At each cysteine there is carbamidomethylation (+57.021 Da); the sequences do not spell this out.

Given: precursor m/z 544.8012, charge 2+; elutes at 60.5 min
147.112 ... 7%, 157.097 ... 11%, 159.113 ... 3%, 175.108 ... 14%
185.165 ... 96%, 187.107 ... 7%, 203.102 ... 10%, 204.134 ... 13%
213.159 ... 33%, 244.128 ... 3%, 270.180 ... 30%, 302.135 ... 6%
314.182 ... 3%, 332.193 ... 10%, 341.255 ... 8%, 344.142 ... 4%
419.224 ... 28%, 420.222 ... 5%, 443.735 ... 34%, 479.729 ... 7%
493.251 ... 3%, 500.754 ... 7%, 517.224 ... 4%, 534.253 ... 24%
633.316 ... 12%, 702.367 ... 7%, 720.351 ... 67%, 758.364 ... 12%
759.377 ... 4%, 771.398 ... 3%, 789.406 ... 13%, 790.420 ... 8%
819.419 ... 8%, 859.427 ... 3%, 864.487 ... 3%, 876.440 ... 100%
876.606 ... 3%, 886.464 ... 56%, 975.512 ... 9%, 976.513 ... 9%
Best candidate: LVGVSVDSQGK - near certain, 99%
Chemical formula: C46H81N13O17
Monoisotopic mass: 1087.5873 Da
Precursor mass error: +0.5 ppm
Explained intensity: 70%
Backbone bonds with an ion: 10 of 10
From protein: Glycine dehydrogenase (decarboxylating) (gcvP, Q6MPZ6)
What each peak is:
147.11,y(1)
204.13,y(2)
332.19,y(3)
419.22,y(4)
534.25,y(5)
633.32,y(6)
720.35,y(7)
819.42,y(8)
876.44,y(9)
975.51,y(10)
213.16,b(2)
270.18,b(3)
187.11,y(2)-NH3
314.18,y(3)-H2O
517.22,y(5)-NH3
185.17,a(2)
157.10,internal VG
244.13,internal GVS
302.14,internal SVD
976.51,y(10) M+1

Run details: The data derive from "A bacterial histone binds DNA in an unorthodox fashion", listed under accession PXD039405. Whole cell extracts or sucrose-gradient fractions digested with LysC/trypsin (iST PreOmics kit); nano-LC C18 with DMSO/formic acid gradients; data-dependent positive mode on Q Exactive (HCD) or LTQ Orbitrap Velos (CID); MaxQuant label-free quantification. Conditions of this sample: organism: Bdellovibrio bacteriovorus; material: cells; extract: whole cell extract; method: Q Exactive, HCD, 120 min gradient. Digestion of the proteins employed trypsin. Acquired with HCD fragmentation.